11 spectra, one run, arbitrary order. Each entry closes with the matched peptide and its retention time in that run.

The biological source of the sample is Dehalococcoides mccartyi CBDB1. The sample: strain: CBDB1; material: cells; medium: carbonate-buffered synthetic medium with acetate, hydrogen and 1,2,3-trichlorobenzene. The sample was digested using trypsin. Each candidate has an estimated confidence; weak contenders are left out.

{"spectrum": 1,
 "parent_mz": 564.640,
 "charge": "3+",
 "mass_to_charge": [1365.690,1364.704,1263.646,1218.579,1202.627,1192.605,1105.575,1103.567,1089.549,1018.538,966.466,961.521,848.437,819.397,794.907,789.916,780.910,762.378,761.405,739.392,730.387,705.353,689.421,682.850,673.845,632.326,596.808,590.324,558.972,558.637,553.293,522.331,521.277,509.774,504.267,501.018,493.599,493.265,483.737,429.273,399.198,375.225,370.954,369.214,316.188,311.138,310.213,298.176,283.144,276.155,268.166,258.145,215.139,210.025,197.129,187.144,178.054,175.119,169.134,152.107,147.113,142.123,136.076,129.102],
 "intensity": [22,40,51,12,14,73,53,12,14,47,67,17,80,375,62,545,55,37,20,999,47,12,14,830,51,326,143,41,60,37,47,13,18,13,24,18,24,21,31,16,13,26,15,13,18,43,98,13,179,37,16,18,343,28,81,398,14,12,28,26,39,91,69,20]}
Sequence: ITITASSGLSKEEVEK
Estimated probability: 99%
What each peak is: 739.392 = y14++; 682.850 = y13++; 789.916 = y15++; 187.144 = a2+; 215.139 = b2+; 632.326 = y12++; 596.808 = y11++; 310.213 = b3-H2O+; 197.129 = b2-H2O+; 848.437 = y7+; 1192.605 = y11+; 558.972 = prec-H2O+++ isotope; 780.910 = y15-H2O++; 1105.575 = y10+; 1263.646 = y12+; 673.845 = y13-H2O++; 730.387 = y14-H2O++; 553.293 = y10++; 1018.538 = y9+; 1364.704 = y13+; 147.113 = y1+; 558.637 = prec-H2O+++; 276.155 = y2+; 375.225 = y3+; 504.267 = y4+; 493.599 = y14+++ isotope; 493.265 = y14+++; 761.405 = y6+; 129.102 = y1-H2O+; 258.145 = y2-H2O+; 316.188 = int. TIT; 961.521 = y8+; 429.273 = b4+; 298.176 = int. TIT-H2O; 509.774 = y9++
Eluted at 43.2 min

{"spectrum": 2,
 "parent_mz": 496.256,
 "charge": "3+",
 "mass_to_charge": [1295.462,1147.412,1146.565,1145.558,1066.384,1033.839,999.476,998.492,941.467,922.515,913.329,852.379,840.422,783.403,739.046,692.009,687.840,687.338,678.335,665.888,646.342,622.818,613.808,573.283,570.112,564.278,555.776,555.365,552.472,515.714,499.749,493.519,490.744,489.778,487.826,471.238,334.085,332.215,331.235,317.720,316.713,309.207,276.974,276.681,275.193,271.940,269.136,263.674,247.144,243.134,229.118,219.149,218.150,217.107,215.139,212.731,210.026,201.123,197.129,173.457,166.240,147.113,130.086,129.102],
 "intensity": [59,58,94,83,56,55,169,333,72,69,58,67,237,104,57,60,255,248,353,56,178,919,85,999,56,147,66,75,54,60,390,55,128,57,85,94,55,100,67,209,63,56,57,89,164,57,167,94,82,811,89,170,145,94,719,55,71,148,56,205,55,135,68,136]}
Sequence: IEVFGTGHGEELAK
Estimated probability: 99%
What each peak is: 573.283 = y11++; 622.818 = y12++; 243.134 = b2+; 215.139 = a2+; 499.749 = y10++; 678.335 = y13-H2O++; 998.492 = y10+; 687.840 = y13++ isotope; 687.338 = y13++; 840.422 = y8+; 646.342 = y6+; 219.149 = int. VF-CO; 201.123 = y2-NH3+; 564.278 = y11-H2O++; 218.150 = y2+; 129.102 = y1-H2O+; 147.113 = y1+; 490.744 = y10-H2O++; 783.403 = y7+; 1146.565 = y11+ isotope; 471.238 = y9++; 229.118 = int. EV; 613.808 = y12-H2O++; 1145.558 = y11+; 247.144 = int. VF; 941.467 = y9+; 130.086 = y1-NH3+; 331.235 = y3+
Eluted at 54.7 min

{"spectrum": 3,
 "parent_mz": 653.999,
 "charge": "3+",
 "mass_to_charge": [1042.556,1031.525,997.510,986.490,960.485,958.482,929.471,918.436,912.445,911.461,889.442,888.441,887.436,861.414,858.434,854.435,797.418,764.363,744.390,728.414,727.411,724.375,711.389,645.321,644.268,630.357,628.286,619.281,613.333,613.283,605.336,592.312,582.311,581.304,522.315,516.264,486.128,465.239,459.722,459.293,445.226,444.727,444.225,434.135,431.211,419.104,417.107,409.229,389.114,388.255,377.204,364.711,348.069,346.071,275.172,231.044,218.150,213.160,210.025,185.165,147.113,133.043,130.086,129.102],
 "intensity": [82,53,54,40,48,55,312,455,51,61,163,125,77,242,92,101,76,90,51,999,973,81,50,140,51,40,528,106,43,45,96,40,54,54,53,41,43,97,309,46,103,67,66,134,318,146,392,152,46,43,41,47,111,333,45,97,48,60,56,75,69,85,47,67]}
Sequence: GKTQETVNAIGPGDM[Oxidation]GAVAK
Estimated probability: 99%
What each peak is: 918.436 = y10+; 431.211 = y9++; 929.471 = b9+; 459.722 = y10++; 861.414 = y9+; 645.321 = b6+; 854.435 = y10-CH4SO+; 465.239 = b9++; 858.434 = b8+; 764.363 = y8+; 1042.556 = b10+; 797.418 = y9-CH4SO+; 147.113 = y1+; 129.102 = y1-H2O+; 911.461 = b9-H2O+; 1031.525 = y11+; 912.445 = b9-NH3+; 744.390 = b7+; 218.150 = y2+; 130.086 = y1-NH3+; 388.255 = y4+; 516.264 = y11++; 592.312 = y6+
Eluted at 35.9 min

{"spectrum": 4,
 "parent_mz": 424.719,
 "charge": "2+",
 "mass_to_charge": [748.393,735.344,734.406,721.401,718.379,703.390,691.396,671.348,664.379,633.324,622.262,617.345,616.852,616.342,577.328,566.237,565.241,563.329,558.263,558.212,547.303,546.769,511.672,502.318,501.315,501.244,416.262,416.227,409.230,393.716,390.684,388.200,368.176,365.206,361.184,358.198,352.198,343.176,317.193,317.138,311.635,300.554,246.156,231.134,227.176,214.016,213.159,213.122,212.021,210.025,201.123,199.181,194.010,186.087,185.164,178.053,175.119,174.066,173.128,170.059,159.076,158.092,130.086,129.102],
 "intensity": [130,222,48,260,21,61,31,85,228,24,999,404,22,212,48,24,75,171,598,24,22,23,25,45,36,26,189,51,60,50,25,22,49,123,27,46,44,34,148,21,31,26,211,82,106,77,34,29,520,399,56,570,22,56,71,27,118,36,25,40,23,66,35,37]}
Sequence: LLGGM[Oxidation]DAR
Estimated probability: 99%
What each peak is: 622.262 = y6+; 558.263 = y6-CH4SO+; 199.181 = a2+; 735.344 = y7+; 246.156 = y2+; 175.119 = y1+; 227.176 = b2+; 671.348 = y7-CH4SO+; 565.241 = y5+; 158.092 = y1-NH3+; 368.176 = y7++; 343.176 = y3-H2O+; 311.635 = y6++; 361.184 = y3+; 501.244 = y5-CH4SO+
Eluted at 24.9 min

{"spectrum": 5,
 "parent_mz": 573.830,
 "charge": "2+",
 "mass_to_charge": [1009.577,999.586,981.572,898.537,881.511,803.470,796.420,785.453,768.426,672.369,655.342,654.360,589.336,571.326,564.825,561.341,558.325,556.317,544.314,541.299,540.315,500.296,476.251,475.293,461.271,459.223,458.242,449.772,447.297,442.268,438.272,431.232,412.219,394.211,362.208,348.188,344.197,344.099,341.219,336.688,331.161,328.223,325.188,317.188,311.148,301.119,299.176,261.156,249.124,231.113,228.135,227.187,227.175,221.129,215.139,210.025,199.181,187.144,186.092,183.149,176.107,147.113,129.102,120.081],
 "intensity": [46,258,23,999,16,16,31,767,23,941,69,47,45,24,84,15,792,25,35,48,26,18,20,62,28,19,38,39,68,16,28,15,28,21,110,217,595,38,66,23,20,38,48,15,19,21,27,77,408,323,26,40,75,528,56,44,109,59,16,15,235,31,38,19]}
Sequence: FTLLNPISNK
Estimated probability: 99%
What each peak is: 898.537 = y8+; 672.369 = y6+; 558.325 = y5+; 785.453 = y7+; 344.197 = b3-H2O+; 221.129 = a2+; 249.124 = b2+; 231.113 = b2-H2O+; 999.586 = y9+; 348.188 = y3+; 362.208 = b3+; 199.181 = int. LL-CO; 564.825 = prec-H2O++; 261.156 = y2+; 227.175 = int. LL; 655.342 = y6-NH3+; 447.297 = a4+; 341.219 = int. LLN; 475.293 = b4+; 187.144 = int. TL-CO; 215.139 = int. TL; 541.299 = y5-NH3+; 325.188 = int. LNP; 654.360 = y6-H2O+; 589.336 = b5+; 449.772 = y8++; 129.102 = y1-H2O+; 328.223 = int. TLL; 147.113 = y1+; 461.271 = y4+; 412.219 = int. NPIS; 438.272 = int. LLNP; 228.135 = int. LN; 540.315 = y5-H2O+; 571.326 = b5-H2O+; 768.426 = y7-NH3+; 336.688 = y6++; 981.572 = y9-H2O+; 331.161 = y3-NH3+; 120.081 = Imm-F; 500.296 = y9++; 442.268 = int. TLLN; 881.511 = y8-NH3+; 561.341 = a5+
Eluted at 70.6 min

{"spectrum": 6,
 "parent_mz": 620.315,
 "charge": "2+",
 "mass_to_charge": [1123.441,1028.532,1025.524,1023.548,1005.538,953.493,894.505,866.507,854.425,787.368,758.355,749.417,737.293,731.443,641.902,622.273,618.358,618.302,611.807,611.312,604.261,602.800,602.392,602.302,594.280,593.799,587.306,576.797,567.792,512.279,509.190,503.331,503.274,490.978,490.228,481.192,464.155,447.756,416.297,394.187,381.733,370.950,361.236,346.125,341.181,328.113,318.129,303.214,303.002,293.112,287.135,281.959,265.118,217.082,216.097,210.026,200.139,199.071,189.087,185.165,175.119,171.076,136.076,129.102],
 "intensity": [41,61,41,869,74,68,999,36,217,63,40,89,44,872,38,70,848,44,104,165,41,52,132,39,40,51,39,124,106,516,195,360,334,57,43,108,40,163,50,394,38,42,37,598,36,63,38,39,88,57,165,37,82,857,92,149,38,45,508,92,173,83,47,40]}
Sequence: SEEYLDSLKR
Estimated probability: 99%
What each peak is: 894.505 = y7+; 731.443 = y6+; 1023.548 = y8+; 217.082 = b2+; 618.358 = y5+; 346.125 = b3+; 512.279 = y8++; 189.087 = a2+; 503.331 = y4+; 503.274 = y8-H2O++; 509.190 = b4+; 175.119 = y1+; 611.312 = prec-H2O++; 447.756 = y7++; 576.797 = y9++; 481.192 = a4+; 567.792 = y9-H2O++; 611.807 = prec-NH3++; 265.118 = int. EY-CO; 1005.538 = y8-H2O+; 622.273 = b5+; 328.113 = b3-H2O+; 293.112 = int. EY; 416.297 = y3+; 136.076 = Imm-Y; 199.071 = b2-H2O+; 737.293 = b6+; 604.261 = b5-H2O+; 594.280 = a5+; 303.214 = y2+; 318.129 = a3+
Eluted at 39.2 min

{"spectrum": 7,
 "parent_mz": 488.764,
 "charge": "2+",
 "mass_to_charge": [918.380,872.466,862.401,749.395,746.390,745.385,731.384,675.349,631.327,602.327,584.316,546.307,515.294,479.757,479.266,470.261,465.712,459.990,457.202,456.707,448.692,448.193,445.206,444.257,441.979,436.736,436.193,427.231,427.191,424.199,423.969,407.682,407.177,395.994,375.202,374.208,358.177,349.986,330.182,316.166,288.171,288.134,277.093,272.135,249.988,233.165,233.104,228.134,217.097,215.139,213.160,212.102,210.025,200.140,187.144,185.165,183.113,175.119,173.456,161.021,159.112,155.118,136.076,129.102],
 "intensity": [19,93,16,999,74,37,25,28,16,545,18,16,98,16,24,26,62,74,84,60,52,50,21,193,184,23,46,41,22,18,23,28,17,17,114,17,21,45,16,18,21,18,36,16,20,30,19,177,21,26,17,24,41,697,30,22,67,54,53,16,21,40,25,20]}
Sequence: NLFSAPATR
Estimated probability: 99%
What each peak is: 749.395 = y7+; 200.140 = a2+; 602.327 = y6+; 444.257 = y4+; 228.134 = b2+; 375.202 = b3+; 515.294 = y5+; 175.119 = y1+; 427.231 = y4-NH3+; 731.384 = y7-H2O+; 445.206 = b4-NH3+; 358.177 = b3-NH3+; 584.316 = y6-H2O+; 479.757 = prec-H2O++
Eluted at 45.6 min

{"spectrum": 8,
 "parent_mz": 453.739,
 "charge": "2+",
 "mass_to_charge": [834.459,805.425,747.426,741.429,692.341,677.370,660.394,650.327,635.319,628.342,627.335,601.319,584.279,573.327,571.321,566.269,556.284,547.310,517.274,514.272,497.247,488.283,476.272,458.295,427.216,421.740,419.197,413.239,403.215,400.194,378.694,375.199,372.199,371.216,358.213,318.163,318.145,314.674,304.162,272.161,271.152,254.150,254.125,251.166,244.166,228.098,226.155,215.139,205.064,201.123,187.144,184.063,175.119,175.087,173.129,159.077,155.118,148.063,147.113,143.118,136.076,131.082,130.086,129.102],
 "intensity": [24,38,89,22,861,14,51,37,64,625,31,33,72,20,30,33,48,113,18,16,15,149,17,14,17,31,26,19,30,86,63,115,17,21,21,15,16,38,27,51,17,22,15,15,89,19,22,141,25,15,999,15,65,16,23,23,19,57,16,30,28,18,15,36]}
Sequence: TLGM[Oxidation]IAER
Estimated probability: 99%
What each peak is: 187.144 = a2+; 692.341 = y6+; 628.342 = y6-CH4SO+; 488.283 = y4+; 215.139 = b2+; 375.199 = y3+; 244.166 = a3+; 175.119 = y1+; 635.319 = y5+; 272.161 = b3+; 805.425 = y7+; 421.740 = prec-CH4SO++; 403.215 = y7++; 571.321 = y5-CH4SO+; 304.162 = y2+; 419.197 = b4+; 205.064 = int. GM[Oxidation]; 741.429 = y7-CH4SO+; 254.150 = b3-H2O+; 371.216 = y7-CH4SO++; 514.272 = b5-H2O+; 318.163 = y5++
Eluted at 31.4 min

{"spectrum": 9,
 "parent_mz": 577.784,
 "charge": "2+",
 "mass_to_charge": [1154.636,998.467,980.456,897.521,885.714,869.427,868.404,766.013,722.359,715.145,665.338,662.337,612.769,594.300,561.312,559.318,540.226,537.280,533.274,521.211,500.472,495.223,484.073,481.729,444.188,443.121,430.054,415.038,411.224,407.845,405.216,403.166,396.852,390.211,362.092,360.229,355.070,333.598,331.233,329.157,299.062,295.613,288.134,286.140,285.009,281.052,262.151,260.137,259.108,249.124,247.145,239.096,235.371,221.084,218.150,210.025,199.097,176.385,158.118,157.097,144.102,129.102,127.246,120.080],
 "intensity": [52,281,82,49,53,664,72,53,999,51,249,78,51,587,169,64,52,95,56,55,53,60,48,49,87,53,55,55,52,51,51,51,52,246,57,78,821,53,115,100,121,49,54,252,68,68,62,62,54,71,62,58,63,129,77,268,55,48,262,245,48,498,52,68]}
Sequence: GVEFGAGFGASR
Estimated probability: 99%
What each peak is: 722.359 = y8+; 869.427 = y9+; 594.300 = y6+; 129.102 = a2+; 998.467 = y10+; 286.140 = b3+; 665.338 = y7+; 390.211 = y4+; 157.097 = b2+; 537.280 = y5+; 980.456 = b11+; 120.080 = Imm-F; 262.151 = y2+
Eluted at 54.9 min

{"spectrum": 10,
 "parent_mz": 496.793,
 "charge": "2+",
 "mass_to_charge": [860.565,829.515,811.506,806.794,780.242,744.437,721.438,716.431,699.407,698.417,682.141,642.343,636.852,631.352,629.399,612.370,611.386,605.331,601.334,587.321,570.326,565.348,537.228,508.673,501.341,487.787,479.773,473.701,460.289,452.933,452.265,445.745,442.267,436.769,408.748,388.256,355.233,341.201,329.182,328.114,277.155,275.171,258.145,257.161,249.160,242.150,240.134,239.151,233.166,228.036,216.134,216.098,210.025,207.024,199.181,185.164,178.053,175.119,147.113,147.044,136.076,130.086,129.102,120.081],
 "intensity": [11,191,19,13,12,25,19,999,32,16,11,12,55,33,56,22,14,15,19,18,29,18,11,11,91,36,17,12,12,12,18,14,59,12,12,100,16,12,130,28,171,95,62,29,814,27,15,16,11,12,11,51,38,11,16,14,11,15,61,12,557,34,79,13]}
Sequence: YLSQIIQK
Estimated probability: 99%
What each peak is: 716.431 = y6+; 249.160 = a2+; 136.076 = Imm-Y; 829.515 = y7+; 277.155 = b2+; 329.182 = int. LSQ; 388.256 = y3+; 275.171 = y2+; 501.341 = y4+; 129.102 = y1-H2O+; 258.145 = y2-NH3+; 147.113 = y1+; 442.267 = int. LSQI; 629.399 = y5+; 216.098 = int. SQ; 487.787 = prec-H2O++; 130.086 = y1-NH3+; 699.407 = y6-NH3+; 257.161 = y2-H2O+; 242.150 = int. QI; 612.370 = y5-NH3+; 811.506 = y7-H2O+; 587.321 = b5-H2O+; 698.417 = y6-H2O+; 355.233 = int. QII; 605.331 = b5+
Eluted at 45.2 min

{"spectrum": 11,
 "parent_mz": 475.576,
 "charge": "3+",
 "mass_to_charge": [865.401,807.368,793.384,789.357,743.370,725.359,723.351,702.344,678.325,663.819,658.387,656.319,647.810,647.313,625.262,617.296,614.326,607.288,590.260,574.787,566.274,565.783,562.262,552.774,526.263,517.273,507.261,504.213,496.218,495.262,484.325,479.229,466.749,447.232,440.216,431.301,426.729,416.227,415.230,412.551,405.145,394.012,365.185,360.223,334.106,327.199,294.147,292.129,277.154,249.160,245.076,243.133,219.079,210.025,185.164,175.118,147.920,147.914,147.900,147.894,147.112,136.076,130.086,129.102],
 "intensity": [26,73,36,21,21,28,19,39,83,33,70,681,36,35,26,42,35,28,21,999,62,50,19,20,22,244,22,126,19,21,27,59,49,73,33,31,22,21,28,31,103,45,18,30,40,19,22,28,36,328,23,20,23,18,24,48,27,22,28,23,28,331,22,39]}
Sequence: LYDTTLRDGSQR
Estimated probability: 99%
What each peak is: 574.787 = y10++; 656.319 = y11++; 136.076 = Imm-Y; 249.160 = a2+; 517.273 = y9++; 447.232 = y4+; 566.274 = y10-NH3++; 565.783 = y10-H2O++; 466.749 = y8++; 175.118 = y1+; 617.296 = b11-NH3++; 647.810 = y11-NH3++; 277.154 = b2+; 647.313 = y11-H2O++; 416.227 = y7++; 552.774 = b10-H2O++; 562.262 = y5+
Probably mixed in: M[Oxidation]ADAVIEAQNAM[Oxidation]K [z=3] - 147.112 = y1+; 219.079 = b2+; 294.147 = y2+; 334.106 = b3+; 365.185 = y3+; 405.145 = b4+; 479.229 = y4+; 504.213 = b5+; 607.288 = y5+; 678.325 = y6+; 807.368 = y7+
Eluted at 31.3 min